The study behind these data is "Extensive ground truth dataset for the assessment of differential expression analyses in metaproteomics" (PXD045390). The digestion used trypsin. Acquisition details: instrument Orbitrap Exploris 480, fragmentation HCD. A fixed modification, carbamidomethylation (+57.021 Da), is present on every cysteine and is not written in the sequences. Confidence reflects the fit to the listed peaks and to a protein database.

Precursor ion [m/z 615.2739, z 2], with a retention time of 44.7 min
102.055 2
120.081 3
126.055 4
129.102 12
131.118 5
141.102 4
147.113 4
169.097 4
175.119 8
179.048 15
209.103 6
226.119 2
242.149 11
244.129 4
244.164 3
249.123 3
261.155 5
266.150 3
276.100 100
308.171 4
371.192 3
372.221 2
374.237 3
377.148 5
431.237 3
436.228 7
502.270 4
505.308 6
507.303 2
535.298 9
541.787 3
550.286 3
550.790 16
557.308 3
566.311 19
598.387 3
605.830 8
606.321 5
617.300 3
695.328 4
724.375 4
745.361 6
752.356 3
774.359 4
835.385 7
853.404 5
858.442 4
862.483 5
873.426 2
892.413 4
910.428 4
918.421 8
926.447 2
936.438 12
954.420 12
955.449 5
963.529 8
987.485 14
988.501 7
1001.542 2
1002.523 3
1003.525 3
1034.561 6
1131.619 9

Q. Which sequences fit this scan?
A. AHVQVCGTTPC - 99%

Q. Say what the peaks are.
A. 179.05: y1, 209.10: b2, 276.10: y2, 308.17: b3, 377.15: y3, 436.23: b4, 507.30: a5, 535.30: b5, 695.33: b6, 752.36: b7, 835.39: b8-H2O, 853.40: b8, 936.44: b9-H2O

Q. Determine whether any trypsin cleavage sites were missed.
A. No site was missed.